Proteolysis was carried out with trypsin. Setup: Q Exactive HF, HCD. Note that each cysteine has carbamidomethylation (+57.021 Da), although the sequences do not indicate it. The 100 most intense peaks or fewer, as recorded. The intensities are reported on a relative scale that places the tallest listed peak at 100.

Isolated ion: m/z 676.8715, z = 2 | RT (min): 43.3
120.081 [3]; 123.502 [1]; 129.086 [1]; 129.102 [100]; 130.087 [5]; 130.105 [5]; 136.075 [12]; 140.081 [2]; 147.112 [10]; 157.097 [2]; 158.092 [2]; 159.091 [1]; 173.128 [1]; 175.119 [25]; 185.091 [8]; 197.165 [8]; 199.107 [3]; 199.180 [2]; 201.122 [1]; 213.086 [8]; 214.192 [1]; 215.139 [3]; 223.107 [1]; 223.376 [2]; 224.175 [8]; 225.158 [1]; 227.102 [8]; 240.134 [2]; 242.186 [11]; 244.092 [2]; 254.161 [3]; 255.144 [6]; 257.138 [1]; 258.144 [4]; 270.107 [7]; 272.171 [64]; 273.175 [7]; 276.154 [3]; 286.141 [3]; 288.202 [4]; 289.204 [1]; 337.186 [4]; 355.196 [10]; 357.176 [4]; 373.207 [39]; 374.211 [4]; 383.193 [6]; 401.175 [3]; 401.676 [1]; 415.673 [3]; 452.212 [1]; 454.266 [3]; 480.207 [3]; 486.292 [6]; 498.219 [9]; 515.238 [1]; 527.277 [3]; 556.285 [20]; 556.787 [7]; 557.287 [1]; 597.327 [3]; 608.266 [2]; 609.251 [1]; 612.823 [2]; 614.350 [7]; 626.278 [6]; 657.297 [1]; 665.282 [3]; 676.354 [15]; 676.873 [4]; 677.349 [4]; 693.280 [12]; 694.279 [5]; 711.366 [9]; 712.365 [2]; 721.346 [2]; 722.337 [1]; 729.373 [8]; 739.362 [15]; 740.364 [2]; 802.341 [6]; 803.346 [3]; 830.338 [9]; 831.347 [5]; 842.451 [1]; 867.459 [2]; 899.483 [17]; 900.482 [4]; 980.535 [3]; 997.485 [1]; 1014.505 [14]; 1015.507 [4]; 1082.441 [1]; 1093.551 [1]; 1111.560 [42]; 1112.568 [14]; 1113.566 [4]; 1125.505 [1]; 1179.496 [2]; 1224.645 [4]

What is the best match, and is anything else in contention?
KLPDGIDQLPEK
Match confidence: secure

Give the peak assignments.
[(129.102, "y1-H2O+"), (130.087, "y1-NH3+"), (130.105, "y1-H2O+ isotope"), (147.112, "y1+"), (214.192, "a2+"), (224.175, "b2-H2O+"), (225.158, "b2-NH3+"), (242.186, "b2+"), (258.144, "y2-H2O+"), (270.107, "internal-PDG"), (276.154, "y2+"), (286.141, "internal-DGI"), (355.196, "y3-H2O+"), (357.176, "internal-IDQ"), (373.207, "y3+"), (374.211, "y3+ isotope"), (383.193, "internal-LPDG"), (454.266, "b4+"), (486.292, "y4+"), (498.219, "internal-PDGID"), (556.285, "y10++"), (556.787, "y10++ isotope"), (557.287, "y10++ 2nd isotope"), (597.327, "y5-NH3+"), (612.823, "y11++"), (614.350, "y5+"), (626.278, "internal-PDGIDQ"), (676.873, "parent++"), (711.366, "y6-H2O+"), (712.365, "y6-H2O+ isotope"), (729.373, "y6+"), (842.451, "y7+"), (867.459, "b8+"), (899.483, "y8+"), (900.482, "y8+ isotope"), (980.535, "b9+"), (997.485, "y9-NH3+"), (1014.505, "y9+"), (1015.507, "y9+ isotope"), (1093.551, "y10-H2O+"), (1111.560, "y10+"), (1112.568, "y10+ isotope"), (1113.566, "y10+ 2nd isotope"), (1224.645, "y11+")]

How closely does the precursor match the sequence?
Theoretical m/z 676.8746; mass error -4.6 ppm.